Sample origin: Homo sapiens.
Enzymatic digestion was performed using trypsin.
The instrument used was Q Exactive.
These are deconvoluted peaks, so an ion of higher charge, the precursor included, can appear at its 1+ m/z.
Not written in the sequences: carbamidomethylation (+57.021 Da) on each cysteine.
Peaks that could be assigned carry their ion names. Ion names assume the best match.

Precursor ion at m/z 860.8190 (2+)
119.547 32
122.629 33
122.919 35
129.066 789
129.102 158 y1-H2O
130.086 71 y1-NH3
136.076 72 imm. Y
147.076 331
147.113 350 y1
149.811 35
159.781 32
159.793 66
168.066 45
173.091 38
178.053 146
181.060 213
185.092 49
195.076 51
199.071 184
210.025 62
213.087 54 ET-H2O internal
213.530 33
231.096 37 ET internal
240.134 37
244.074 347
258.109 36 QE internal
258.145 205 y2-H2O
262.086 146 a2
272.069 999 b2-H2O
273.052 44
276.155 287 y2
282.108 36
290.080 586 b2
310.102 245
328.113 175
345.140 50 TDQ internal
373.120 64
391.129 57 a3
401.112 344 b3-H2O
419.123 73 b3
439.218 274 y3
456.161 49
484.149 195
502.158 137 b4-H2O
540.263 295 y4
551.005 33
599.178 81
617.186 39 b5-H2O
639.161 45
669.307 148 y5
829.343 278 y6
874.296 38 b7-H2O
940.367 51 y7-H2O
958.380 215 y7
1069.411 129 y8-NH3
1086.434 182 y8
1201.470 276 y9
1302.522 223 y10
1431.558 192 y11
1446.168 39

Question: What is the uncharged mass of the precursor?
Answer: 1719.623 Da, obtained as 2 × (m/z − 1.00728).

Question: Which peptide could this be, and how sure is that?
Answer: ECETDQECETYEK (0.99)